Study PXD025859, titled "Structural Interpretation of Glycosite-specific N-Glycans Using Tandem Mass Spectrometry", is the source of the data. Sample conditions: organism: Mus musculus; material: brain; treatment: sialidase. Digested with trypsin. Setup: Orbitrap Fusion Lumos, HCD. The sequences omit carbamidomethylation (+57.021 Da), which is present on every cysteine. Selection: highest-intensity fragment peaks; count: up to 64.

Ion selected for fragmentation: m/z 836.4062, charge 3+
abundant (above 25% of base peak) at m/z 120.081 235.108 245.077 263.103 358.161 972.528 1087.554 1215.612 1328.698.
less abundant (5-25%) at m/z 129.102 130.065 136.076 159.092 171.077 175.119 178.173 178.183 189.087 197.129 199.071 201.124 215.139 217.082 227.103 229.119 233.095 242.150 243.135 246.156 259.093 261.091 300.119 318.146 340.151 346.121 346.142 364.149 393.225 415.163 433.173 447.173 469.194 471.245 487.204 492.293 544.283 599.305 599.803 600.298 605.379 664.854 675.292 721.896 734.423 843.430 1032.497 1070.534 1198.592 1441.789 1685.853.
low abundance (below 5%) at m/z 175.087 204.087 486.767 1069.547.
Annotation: y1 175.12 | y2 246.16 | y3 393.23 | y4 492.29 | y5 605.38 | y6 734.42 | y8 972.53 | y8(2+) 486.77 | y9 1087.55 | y9(2+) 544.28 | y10 1215.61 | y11 1328.70 | y11(2+) 664.85 | y12 1441.79 | y14 1685.85 | y14(2+) 843.43 | b2 263.10 | b3 364.15 | y9-H2O 1069.55 | y9-NH3 1070.53 | y10-NH3 1198.59 | y10-H2O(2+) 599.31 | y10-NH3(2+) 599.80 | b3-H2O 346.14 | b4-H2O 433.17 | a2 235.11 | int TS-H2O 171.08 | int TS 189.09 | int SE-H2O 199.07 | int ID-CO 201.12 | int Q(+0.98)I-CO 215.14 | int SE 217.08 | int ID 229.12 | int LQ 242.15 | int Q(+0.98)I 243.14 | int DE 245.08 | int EQ(+0.98) 259.09 | int Q(+0.98)ID 358.16 | int TSEQ(+0.98) 447.17 | int IDEI 471.25 | int EQ(+0.98)ID 487.20 | immonium F 120.08
Shortlist:
1. DFTSEQ(+0.98)IDEILQN(+0.98)HTEIVFAR - probable, 85%
2. DFTSEQIDEILQN(+0.98)HTEIVFAR with an M+1 precursor - outside chance, 10%
Formula: C110H167N27O40
Precursor mass error: +4.1 ppm
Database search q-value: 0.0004
Neutral mass: 2506.197 Da